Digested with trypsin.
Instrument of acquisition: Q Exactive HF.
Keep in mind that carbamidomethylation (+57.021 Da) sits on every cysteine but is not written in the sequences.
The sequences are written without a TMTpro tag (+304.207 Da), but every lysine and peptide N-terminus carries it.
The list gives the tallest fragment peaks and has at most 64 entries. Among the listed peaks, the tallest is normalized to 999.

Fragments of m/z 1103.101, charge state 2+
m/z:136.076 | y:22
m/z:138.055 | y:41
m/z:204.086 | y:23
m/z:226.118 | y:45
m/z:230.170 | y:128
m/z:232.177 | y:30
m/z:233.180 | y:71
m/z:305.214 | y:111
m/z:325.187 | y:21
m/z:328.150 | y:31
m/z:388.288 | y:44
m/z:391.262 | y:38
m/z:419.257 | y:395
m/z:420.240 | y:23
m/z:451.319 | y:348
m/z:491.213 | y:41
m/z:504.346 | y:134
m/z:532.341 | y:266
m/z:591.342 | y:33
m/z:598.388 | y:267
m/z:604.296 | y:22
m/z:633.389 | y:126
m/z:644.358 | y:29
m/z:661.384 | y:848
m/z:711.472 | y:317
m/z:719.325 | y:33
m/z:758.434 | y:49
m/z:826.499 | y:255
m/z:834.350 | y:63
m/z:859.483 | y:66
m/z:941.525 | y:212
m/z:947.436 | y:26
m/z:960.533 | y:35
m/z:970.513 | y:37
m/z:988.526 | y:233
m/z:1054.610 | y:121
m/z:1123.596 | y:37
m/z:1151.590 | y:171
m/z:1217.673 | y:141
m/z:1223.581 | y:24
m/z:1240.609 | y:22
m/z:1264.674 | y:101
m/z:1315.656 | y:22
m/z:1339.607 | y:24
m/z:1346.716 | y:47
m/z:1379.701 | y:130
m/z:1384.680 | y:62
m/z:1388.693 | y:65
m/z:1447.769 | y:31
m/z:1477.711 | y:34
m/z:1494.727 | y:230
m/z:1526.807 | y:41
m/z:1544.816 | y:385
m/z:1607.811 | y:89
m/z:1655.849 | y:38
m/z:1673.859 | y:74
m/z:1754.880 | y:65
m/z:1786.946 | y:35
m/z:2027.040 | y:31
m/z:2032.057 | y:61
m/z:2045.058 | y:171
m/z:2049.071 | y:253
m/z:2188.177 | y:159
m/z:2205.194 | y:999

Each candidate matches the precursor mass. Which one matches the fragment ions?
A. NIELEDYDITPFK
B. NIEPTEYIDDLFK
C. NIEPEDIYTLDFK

B.

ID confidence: 0.99
Peak labels:
| m/z | ion |
|---|---|
| 136.076 | imm. Y |
| 305.214 | whole tag |
| 328.150 | internal EPT |
| 391.262 | a1 |
| 419.257 | b1 |
| 451.319 | y1 |
| 491.213 | internal PTEY |
| 504.346 | a2 |
| 532.341 | b2 |
| 598.388 | y2 |
| 604.296 | internal PTEYI |
| 633.389 | a3 |
| 644.358 | b3-NH3 |
| 661.384 | b3 |
| 711.472 | y3 |
| 719.325 | internal PTEYID |
| 758.434 | b4 |
| 826.499 | y4 |
| 859.483 | b5 |
| 941.525 | y5 |
| 960.533 | a6 |
| 970.513 | b6-H2O |
| 988.526 | b6 |
| 1054.610 | y6 |
| 1123.596 | a7 |
| 1151.590 | b7 |
| 1217.673 | y7 |
| 1264.674 | b8 |
| 1346.716 | y8 |
| 1379.701 | b9 |
| 1447.769 | y9 |
| 1477.711 | b10-NH3 |
| 1494.727 | b10 |
| 1526.807 | y10-H2O |
| 1544.816 | y10 |
| 1607.811 | b11 |
| 1655.849 | y11-H2O |
| 1673.859 | y11 |
| 1754.880 | b12 |
| 1786.946 | y12 |
| 2205.194 | parent |